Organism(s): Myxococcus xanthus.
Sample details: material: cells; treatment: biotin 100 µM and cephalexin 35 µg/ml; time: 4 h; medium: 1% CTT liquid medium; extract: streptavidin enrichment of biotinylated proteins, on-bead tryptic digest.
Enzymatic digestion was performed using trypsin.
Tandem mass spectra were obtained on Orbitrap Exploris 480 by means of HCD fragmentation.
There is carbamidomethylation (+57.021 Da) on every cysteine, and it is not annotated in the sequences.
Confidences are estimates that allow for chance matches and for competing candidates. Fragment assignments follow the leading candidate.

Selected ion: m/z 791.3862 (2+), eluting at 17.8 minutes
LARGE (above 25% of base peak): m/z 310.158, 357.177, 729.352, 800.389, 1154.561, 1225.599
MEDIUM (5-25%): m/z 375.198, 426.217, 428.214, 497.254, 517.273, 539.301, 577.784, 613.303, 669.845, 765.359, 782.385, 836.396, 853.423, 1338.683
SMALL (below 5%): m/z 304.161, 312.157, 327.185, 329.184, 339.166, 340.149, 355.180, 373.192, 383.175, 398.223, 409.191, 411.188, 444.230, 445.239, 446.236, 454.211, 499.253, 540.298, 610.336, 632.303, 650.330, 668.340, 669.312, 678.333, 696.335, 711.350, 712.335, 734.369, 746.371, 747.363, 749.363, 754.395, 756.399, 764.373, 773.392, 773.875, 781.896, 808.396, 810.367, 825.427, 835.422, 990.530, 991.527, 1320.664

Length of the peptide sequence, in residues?
It contains 13 residues.

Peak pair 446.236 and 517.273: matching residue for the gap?
Gap: 71.037 | Match: alanine (A) | Residue mass: 71.037

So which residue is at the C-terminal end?
Arginine, R.

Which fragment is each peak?
304.161 y2
375.198 y3
446.236 y4
517.273 y5
632.303 y6
729.352 y7
800.389 y8
1154.561 y9
577.784 y9^2+
1225.599 y10
613.303 y10^2+
1338.683 y11
669.845 y11^2+
734.369 y12^2+
357.177 b3
428.214 b4
782.385 b5
853.423 b6
1320.664 y11-H2O
339.166 b3-H2O
340.149 b3-NH3
411.188 b4-NH3
764.373 b5-H2O
765.359 b5-NH3
836.396 b6-NH3
329.184 a3
754.395 a5
825.427 a6
398.223 internal-AK(+226.08)-CO
426.217 internal-AK(+226.08)
497.254 internal-AK(+226.08)A
539.301 internal-LAK(+226.08)
610.336 internal-LAK(+226.08)A
668.340 internal-ELAK(+226.08)

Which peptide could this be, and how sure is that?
{"NELAK(+226.08)APDAAAER": 0.90}

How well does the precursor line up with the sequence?
theoretical_mz=791.3881; error=-2.4 ppm.

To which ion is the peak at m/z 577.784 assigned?
The peak at m/z 577.784 is y9^2+: the last 9 residues (KAPDAAAER), charge 2+.